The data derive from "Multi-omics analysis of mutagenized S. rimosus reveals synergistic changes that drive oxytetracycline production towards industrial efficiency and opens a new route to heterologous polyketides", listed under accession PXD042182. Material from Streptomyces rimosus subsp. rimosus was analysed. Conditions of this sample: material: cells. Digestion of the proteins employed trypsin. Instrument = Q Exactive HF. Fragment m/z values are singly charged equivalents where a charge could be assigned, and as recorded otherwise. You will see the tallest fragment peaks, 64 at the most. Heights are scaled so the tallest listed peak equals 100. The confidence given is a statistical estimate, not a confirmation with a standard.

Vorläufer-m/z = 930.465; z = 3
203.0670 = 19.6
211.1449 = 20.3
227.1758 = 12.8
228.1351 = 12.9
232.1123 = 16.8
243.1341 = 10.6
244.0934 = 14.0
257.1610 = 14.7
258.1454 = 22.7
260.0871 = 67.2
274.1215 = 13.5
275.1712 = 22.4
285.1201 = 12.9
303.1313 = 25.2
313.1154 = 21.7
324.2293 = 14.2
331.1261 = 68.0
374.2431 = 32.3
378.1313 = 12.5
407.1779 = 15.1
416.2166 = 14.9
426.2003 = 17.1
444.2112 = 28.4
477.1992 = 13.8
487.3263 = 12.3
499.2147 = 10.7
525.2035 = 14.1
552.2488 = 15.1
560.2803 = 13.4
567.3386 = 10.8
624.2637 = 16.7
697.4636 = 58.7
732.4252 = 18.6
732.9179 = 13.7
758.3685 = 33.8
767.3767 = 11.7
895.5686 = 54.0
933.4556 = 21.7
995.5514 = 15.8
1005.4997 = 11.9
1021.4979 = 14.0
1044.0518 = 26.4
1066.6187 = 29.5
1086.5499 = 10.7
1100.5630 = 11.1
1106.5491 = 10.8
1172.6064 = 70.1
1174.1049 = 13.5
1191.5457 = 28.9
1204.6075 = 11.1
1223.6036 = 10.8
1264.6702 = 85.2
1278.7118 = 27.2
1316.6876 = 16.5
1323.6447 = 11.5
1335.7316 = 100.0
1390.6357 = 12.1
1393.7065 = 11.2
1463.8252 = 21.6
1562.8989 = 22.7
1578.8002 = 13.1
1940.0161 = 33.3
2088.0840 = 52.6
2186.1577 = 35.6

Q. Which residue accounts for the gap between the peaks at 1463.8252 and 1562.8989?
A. A residue mass of 99.0684, that of valine (V), matches the observed gap of 99.0737.

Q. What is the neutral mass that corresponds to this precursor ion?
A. Neutral mass = 3 × (m/z − 1.00728) = 2788.373 Da.

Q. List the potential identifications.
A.
  SDGALC[Carbamidomethyl]VFFDDVKGPDGNPTPLIVQK - 99%

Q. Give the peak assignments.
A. 203.0670 b2+, 211.1449 int. PL, 227.1758 int. LI, 228.1351 int. VQ, 244.0934 int. DGA, 257.1610 y2-H2O+, 258.1454 y2-NH3+, 260.0871 b3+, 274.1215 int. LC[Carbamidomethyl], 275.1712 y2+, 303.1313 a4+, 313.1154 b4-H2O+, 324.2293 int. PLI, 331.1261 b4+, 374.2431 y3+, 378.1313 int. FDD, 407.1779 int. C[Carbamidomethyl]VF, 416.2166 a5+, 426.2003 b5-H2O+, 444.2112 b5+, 477.1992 int. FDDV, 487.3263 y4+, 525.2035 int. FFDD, 697.4636 y6+, 732.4252 y14++, 895.5686 y8+, 1044.0518 y19++, 1066.6187 y10+, 1278.7118 y12+, 1335.7316 y13+, 1463.8252 y14+, 1562.8989 y15+, 1940.0161 y18+, 2186.1577 y20+

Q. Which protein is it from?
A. Arginine--tRNA ligase (argS3, A0ABY3Z4H3), residues 295 to 320.

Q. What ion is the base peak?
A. m/z 1335.7316 is due to y13+, that is, the last 13 residues (GPDGNPTPLIVQK), charge 1+.

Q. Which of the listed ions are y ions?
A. y2, y3, y4, y6, y8, y10, y12, y13, y14, y15, y18, y19 and y20.